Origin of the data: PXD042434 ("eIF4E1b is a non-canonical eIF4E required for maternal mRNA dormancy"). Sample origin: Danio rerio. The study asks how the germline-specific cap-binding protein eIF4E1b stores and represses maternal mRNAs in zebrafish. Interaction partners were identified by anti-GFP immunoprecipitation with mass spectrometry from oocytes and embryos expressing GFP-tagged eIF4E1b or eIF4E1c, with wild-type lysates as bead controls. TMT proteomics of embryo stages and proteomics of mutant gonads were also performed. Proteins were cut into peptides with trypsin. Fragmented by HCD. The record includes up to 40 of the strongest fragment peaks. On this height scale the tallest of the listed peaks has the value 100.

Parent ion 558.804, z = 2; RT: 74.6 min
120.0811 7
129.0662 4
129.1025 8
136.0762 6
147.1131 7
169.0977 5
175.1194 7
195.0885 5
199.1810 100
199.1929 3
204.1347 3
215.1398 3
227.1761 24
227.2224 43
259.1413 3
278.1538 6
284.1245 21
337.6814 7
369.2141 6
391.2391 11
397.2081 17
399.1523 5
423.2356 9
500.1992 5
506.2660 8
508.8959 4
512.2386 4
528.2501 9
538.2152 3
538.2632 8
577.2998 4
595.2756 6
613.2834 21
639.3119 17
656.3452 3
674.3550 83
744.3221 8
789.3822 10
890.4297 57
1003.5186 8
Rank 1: IITDPADLMK
Assignment confidence: secure
Modifications: none | Molecular formula: C49H85N11O16S | Theoretical neutral mass: 1115.5896 Da | Matched intensity: 70% | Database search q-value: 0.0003 | Neutral mass: 1115.593 Da
Peak labels:
  147.1131 y1
  278.1538 y2
  391.2391 y3
  506.2660 y4
  577.2998 y5
  674.3550 y6
  337.6814 y6++
  789.3822 y7
  890.4297 y8
  1003.5186 y9
  227.1761 b2
  129.1025 y1-H2O
  656.3452 y6-H2O
  199.1810 a2
  169.0977 int PA
  215.1398 int IT
  284.1245 int DPA
  397.2081 int PADL
  399.1523 int DPAD
  528.2501 int PADLM